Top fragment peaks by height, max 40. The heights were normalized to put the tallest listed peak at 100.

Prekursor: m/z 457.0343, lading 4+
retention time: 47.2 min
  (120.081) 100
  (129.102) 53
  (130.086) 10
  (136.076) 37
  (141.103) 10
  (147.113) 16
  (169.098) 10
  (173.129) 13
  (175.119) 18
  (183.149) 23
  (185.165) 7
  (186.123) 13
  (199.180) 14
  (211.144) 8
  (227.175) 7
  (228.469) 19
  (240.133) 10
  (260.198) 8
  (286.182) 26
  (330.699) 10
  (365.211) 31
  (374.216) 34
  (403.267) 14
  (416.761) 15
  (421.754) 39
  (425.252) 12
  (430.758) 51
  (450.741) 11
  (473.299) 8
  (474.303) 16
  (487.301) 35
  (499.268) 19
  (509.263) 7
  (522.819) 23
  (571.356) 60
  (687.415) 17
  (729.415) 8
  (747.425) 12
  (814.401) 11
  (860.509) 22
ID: RVHGPLSLLAPLPAAGKK - 99%
Calculated monoisotopic mass: 1824.1098 Da; Mass error: -0.9 ppm; Share of listed intensity explained: 78%; Stretches of unproven order: R1-L6, P11-L12, A15-K17
Identified fragments: 120.081 b2-NH3++, 129.102 y1-H2O, 130.086 y1-NH3, 141.103 int(AP-CO), 147.113 y1, 169.098 int(AP), 183.149 int(PL-CO), 186.123 int(GK), 199.180 int(LL-CO), 211.144 int(PL), 227.175 int(LL), 240.133 int(PAA), 286.182 y6++, 330.699 b6++, 365.211 b7-H2O++, 374.216 b7++, 403.267 y4, 421.754 b8-H2O++, 425.252 int(PAAGK), 430.758 b8++, 474.303 y5, 487.301 b9++, 522.819 b10++, 571.356 y6, 729.415 b7-H2O, 747.425 b7, 860.509 b8

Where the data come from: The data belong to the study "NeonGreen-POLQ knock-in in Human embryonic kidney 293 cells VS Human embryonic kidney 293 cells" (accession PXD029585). Sample source (organism): Homo sapiens. Cleaved with trypsin. Which instrument and fragmentation? Orbitrap Exploris 480 and HCD.